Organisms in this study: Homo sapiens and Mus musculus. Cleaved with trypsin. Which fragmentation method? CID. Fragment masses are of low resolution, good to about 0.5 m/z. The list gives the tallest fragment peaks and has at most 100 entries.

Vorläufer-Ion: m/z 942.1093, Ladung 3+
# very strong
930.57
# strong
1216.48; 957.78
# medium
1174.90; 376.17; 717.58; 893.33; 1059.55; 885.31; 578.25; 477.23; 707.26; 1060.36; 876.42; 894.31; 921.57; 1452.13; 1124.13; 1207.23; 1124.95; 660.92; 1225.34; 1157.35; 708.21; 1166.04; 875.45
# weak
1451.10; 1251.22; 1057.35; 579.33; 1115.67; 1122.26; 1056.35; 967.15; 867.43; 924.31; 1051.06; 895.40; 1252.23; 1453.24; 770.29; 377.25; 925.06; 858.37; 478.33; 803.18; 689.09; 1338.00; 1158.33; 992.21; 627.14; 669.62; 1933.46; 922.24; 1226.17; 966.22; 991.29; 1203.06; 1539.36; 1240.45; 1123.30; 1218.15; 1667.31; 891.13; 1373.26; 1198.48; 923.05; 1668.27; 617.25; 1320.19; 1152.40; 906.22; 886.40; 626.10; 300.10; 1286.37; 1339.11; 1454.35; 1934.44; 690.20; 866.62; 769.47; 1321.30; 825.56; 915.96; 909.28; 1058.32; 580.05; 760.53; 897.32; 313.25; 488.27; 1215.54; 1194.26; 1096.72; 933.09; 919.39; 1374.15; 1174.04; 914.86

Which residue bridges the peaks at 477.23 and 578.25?
The observed gap, 101.02, agrees with the residue mass of threonine (T), 101.05.

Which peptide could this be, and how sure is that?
{"[TMT6plex]-EEEGESTMESLSETYWETTK[TMT6plex]": "high, 99%"}

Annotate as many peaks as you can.
y1 (376.17) | y1 13C (377.25) | y2 (477.23) | y2 13C (478.33) | y3 (578.25) | b10 2+ (669.62) | y4 (707.26) | y4 13C (708.21) | b11-H2O 2+ or b11-NH3 2+ (717.58) | b5 (803.18) | y5-H2O (875.45) | b14 2+ (885.31) | y5 (893.33) | y5 13C (894.31) | b15-H2O 2+ (957.78) | b15 2+ (966.22) | b7 (991.29) | y6 (1056.35) | b16 2+ (1059.55) | b8 (1122.26) | b8 13C (1123.30) | y7 (1157.35) | y7 13C (1158.33) | b18 2+ (1174.90) | b19-H2O 2+ or b19-NH3 2+ (1216.48)